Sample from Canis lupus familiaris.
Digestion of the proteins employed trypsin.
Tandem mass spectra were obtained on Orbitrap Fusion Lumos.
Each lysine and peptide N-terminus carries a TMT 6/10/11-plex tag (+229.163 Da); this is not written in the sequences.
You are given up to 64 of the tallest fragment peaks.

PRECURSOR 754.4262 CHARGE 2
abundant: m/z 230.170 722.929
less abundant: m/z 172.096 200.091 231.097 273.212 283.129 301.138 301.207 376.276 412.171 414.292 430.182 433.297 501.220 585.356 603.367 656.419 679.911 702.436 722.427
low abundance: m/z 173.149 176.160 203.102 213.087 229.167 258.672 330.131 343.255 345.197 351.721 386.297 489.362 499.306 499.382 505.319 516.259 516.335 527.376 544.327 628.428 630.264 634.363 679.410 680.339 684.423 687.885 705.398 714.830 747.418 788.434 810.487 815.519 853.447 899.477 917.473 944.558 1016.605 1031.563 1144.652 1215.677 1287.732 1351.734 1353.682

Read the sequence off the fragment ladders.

At charge 2+, a precursor m/z of 754.4262 gives a neutral mass of 1506.838 Da.

From the C-terminus, the y series, with water plus one proton (19.018) as its origin:
y1 376.276: +357.258 = K(+229.16)
y2 505.319: +129.043 = E
y3 634.363: +129.044 = E
y4 705.398: +71.035 = A
How far from the last y ion to MH+? 802.45 = an unassigned stretch

The b-ion series, read from the N-terminus, with a start of 1.007 (one proton):
b1 301.207: +300.200 = A with the terminal +229.16
b2 414.292: +113.085 = L/I
b3 527.376: +113.084 = L/I
b4 656.419: +129.043 = E

The complement of y 705.398 lies 147.04 from b 656.419: M(+15.99)

The peptide ALLEM(ox)AEEK is the match, with a theoretical mass of 1506.837 Da. The ladders do not distinguish L from I.

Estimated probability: 99%
Marked peaks:
| m/z | ion |
|---|---|
| 376.276 | y1 |
| 505.319 | y2 |
| 634.363 | y3 |
| 705.398 | y4 |
| 301.207 | b1 |
| 414.292 | b2 |
| 527.376 | b3 |
| 656.419 | b4 |
| 788.434 | y5-CH4SO |
| 917.473 | y6-CH4SO |
| 810.487 | b6-CH4SO |
| 273.212 | a1 |
| 386.297 | a2 |
| 499.382 | a3 |
| 628.428 | a4 |
| 722.427 | precursor-CH4SO^2 |
| 230.170 | whole tag |